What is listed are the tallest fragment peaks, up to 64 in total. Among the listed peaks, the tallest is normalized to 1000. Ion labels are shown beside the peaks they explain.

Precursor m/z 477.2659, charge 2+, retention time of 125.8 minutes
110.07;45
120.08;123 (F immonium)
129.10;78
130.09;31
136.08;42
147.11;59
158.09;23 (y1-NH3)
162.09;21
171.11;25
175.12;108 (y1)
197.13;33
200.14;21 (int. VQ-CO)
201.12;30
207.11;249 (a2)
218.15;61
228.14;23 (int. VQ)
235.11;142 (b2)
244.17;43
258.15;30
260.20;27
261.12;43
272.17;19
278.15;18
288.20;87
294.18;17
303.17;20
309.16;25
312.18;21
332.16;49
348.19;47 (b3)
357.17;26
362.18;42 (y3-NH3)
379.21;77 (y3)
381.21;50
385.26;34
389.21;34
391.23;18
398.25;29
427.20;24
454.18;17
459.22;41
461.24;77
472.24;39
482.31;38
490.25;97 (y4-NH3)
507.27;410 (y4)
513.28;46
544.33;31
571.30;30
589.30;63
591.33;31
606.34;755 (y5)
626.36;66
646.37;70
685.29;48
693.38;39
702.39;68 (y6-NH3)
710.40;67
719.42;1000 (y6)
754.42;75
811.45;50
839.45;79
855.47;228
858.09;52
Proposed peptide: SFLVQFGR (very high)
PTMs: none; Calculated monoisotopic mass: 952.5131 Da; Precursor mass error: +4.4 ppm; Explained intensity: 59%

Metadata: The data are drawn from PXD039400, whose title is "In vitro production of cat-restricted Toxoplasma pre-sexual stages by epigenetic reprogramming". Species in the dataset: Homo sapiens and Toxoplasma gondii RH. Infected human fibroblasts were lysed in cell lysis buffer. Proteins were stacked on a NuPAGE gel and digested in-gel with trypsin. NanoLC-MS/MS used a 200 cm µPAC column, a 360-min gradient and a Q Exactive HF. Recorded for this sample: strain: RH AP2XII-1 mAID / AP2XI-2 mAID; material: infected human foreskin fibroblast cells; genotype: AP2XII-1 and AP2XI-2 conditional double knockdown (auxin-inducible degron); treatment: indole-3-acetic acid (AP2 depletion); time: 48 h; medium: DMEM with 10% fetal bovine serum. The digestion used trypsin. Run on Q Exactive HF.